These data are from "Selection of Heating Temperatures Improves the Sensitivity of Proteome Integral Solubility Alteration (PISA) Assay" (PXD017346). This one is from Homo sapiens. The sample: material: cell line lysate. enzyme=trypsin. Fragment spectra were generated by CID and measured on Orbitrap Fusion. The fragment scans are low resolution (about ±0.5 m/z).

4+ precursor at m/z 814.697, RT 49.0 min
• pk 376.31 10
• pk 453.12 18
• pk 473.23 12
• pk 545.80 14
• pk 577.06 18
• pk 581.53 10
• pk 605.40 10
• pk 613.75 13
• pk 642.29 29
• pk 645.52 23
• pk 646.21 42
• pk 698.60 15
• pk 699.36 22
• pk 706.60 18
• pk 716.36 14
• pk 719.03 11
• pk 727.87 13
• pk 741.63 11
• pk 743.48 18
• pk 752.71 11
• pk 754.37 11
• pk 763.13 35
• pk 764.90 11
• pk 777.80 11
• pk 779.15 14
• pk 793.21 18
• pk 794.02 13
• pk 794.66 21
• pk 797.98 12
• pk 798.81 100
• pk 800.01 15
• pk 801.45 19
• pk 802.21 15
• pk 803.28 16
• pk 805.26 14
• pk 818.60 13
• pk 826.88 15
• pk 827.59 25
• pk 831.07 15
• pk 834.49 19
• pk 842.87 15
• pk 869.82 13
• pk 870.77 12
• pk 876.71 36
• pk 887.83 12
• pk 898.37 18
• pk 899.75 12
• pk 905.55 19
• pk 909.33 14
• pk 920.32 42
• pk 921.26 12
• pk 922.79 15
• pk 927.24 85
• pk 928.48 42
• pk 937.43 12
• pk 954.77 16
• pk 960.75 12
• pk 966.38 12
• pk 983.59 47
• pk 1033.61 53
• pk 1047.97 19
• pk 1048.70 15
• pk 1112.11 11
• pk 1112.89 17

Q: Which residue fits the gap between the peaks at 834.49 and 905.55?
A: The interval measures 71.06 and matches alanine (A), residue mass 71.04.

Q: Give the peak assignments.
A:
m/z 927.24: y14^2+
m/z 1033.61: b7
m/z 983.59: y15^2+
m/z 876.71: y13^2+
m/z 763.13: y11^2+
m/z 645.52: y3
m/z 905.55: b6
m/z 834.49: b5
m/z 577.06: y8^2+
m/z 698.60: y4-18
m/z 1112.11: y17^2+
m/z 376.31: y1
m/z 605.40: b3

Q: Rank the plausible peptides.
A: [+229.1629]-EM[+15.9949]VTQAQQEITVQQLMAHLDAIRK[+229.1629] - high, 99%

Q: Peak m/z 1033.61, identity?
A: You are looking at b7 at m/z 1033.61, which corresponds to the first 7 residues (EMVTQAQ), charge 1+.

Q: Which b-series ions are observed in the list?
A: b3, b5, b6 and b7.

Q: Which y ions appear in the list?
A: y1, y3, y8, y11, y13, y14, y15 and y17.